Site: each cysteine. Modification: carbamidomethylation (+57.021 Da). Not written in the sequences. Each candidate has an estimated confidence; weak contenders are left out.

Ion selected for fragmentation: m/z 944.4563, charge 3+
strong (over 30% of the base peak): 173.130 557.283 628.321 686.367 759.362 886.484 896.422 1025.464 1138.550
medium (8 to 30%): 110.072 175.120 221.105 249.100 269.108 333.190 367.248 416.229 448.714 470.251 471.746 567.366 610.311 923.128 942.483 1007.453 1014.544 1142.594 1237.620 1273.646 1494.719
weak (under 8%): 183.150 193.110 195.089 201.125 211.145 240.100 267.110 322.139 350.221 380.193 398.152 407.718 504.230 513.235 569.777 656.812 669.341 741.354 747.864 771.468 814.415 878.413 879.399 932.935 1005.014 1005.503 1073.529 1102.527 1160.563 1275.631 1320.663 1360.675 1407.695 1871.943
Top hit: SIPLRGFDQQMSSM[Oxidation]VIEHMASHGTR [0.95]
Modified residues: oxidation on M14; Formula: C118H191N37O38S3; Calculated monoisotopic mass: 2830.3313 Da; Protein match: Thioredoxin reductase 2, mitochondrial (TXNRD2, Q9NNW7); Residues: 250-274; Organism: Homo sapiens; Observed mass: 2830.347 Da
Labelled peaks:
immonium H 110.072
a2 173.130
y1 175.120
internal IP-CO 183.150
internal HG 195.089
b2 201.125
internal IP 211.145
internal EH-H2O 249.100
internal EH 267.110
internal HM 269.108
y3 333.190
internal PLR 367.248
internal IEH 380.193
internal EHM 398.152
y8++ 448.714
y4 470.251
y9-H2O++ 504.230
y9++ 513.235
y5 557.283
b5 567.366
y10++ 569.777
y6-H2O 610.311
y6 628.321
internal PLRGFD 686.367
y7-H2O 741.354
y7 759.362
y8-H2O 878.413
y8-NH3 879.399
b8 886.484
y8 896.422
prec-CH4SO+++ 923.128
y9-H2O 1007.453
b9 1014.544
y9 1025.464
b19++ 1102.527
y10 1138.550
b10 1142.594
y11 1237.620
b11 1273.646
y12-CH4SO 1320.663
b12 1360.675
y13-CH4SO 1407.695
y14-CH4SO 1494.719
b17-CH4SO 1871.943

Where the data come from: The origin of the sample is Homo sapiens. Enzymatic digestion was performed using trypsin. Fragmentation used: HCD.